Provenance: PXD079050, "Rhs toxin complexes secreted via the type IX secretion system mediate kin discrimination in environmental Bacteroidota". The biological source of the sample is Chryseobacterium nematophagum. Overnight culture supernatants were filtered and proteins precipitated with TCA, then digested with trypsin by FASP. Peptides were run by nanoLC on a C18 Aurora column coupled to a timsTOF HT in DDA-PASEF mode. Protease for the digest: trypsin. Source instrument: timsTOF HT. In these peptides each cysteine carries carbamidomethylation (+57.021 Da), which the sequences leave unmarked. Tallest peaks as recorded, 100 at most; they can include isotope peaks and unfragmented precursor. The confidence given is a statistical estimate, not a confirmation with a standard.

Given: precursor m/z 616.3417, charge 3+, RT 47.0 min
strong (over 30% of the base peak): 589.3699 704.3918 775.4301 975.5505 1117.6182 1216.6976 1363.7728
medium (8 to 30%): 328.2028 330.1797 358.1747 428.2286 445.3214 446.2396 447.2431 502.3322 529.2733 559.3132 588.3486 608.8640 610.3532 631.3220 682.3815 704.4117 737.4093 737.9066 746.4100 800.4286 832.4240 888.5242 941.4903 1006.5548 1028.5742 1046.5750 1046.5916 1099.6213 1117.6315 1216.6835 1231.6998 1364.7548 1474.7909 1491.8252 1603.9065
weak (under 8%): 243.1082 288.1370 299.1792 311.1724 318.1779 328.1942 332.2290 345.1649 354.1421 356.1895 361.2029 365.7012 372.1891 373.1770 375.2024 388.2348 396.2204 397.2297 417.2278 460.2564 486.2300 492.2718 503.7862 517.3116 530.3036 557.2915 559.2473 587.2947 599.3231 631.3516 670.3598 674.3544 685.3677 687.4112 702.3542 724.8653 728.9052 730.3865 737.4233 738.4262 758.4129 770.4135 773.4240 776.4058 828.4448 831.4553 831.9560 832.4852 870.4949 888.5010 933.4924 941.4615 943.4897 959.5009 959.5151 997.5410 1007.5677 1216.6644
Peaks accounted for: b4 (243.1082); internal-FVA (318.1779); y3 (332.2290); b5 (356.1895); internal-QFV (375.2024); y4 (445.3214); internal-GLQF (446.2396); internal-GLQF isotope (447.2431); y5 (502.3322); y12 2+ (559.3132); y6 (589.3699); b7 (631.3220); y14 2+ (682.3815); y7 (704.3918); b8 (730.3865); y15-H2O 2+ (737.4093); y15-H2O 2+ isotope (737.9066); y15 2+ (746.4100); y8-NH3 (758.4129); y8 (775.4301); y17 2+ (831.4553); y17 2+ isotope (831.9560); y9-H2O (870.4949); y9 (888.5242); b11-H2O (941.4903); b11 (959.5009); y10 (975.5505); y11-H2O (1028.5742); y11 (1046.5916); y12-H2O (1099.6213); y12 (1117.6182); y13 (1216.6835); y14 (1363.7728); y15-NH3 (1474.7909); y15 (1491.8252)
Rank 1: GGAGLQFVAASIAN[Deamidated]SGLKGK
Probability correct: 99%
Modifications: deamidation on N14
Mass error: +4.5 ppm
Explained intensity: 59%
Precursor neutral mass: 1846.003 Da
Residues whose order the peaks leave open: G1-A3, K18-K20